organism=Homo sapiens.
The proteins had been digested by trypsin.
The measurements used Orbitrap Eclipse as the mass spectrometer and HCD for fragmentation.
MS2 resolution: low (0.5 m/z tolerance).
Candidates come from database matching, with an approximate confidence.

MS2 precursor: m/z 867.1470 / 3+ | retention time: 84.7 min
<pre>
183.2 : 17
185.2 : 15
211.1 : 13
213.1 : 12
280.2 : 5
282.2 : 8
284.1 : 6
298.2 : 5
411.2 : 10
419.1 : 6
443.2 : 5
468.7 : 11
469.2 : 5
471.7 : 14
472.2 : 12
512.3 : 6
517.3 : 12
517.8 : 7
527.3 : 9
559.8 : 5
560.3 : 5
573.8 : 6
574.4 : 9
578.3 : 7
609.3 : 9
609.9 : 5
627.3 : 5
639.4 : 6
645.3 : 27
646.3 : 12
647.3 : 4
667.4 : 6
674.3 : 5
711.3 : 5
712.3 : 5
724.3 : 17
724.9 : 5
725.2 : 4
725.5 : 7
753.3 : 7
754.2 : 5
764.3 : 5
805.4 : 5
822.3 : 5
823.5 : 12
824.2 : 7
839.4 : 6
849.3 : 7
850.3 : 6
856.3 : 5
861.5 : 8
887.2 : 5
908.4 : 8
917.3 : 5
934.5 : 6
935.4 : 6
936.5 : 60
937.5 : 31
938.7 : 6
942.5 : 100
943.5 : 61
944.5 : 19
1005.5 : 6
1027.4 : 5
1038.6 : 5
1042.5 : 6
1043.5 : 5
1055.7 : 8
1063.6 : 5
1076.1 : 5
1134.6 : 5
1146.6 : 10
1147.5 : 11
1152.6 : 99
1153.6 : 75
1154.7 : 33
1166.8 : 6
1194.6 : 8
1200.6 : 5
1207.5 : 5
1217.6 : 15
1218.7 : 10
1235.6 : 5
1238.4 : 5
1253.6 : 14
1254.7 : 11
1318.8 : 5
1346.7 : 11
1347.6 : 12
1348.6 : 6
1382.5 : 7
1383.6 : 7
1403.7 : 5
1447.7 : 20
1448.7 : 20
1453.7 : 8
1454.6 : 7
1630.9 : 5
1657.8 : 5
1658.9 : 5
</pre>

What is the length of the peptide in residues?
The peptide is 24 residues long.

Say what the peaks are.
419.1 is y3, 645.3 is y5, 942.5 is y8, 471.7 is y8++, 1055.7 is y9, 1152.6 is y10, 1253.6 is y11, 1453.7 is y13, 1194.6 is y22++, 213.1 is b2, 284.1 is b3, 527.3 is b5, 711.3 is b7, 936.5 is b9, 468.7 is b9++, 517.3 is b10++, 1146.6 is b11, 573.8 is b11++, 1217.6 is b12, 609.3 is b12++, 1346.7 is b13, 1447.7 is b14, 724.3 is b14++, 1657.8 is b16, 1038.6 is y9-NH3, 1134.6 is y10-H2O, 1235.6 is y11-H2O, 1200.6 is b12-NH3, 185.2 is a2, 823.5 is y15-H2O++ or y23-H2O+++, 646.3 is y5 isotope, 937.5 is b9 isotope, 943.5 is y8 isotope, 1153.6 is y10 isotope, 1218.7 is b12 isotope, 1254.7 is y11 isotope, 1347.6 is b13 isotope, 1448.7 is b14 isotope, 1454.6 is y13 isotope, 1658.9 is b16 isotope

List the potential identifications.
LVASRPSPQPLAETPIPSLPEFPR
Confidence: 99%

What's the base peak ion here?
For m/z 942.5, the assignment is y8: the last 8 residues (PSLPEFPR), charge 1+.

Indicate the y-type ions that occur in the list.
y3, y5, y8, y9, y10, y11, y13 and y22.

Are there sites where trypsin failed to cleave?
There are none.

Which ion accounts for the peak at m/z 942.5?
The ion y8 accounts for m/z 942.5: the last 8 residues (PSLPEFPR), charge 1+.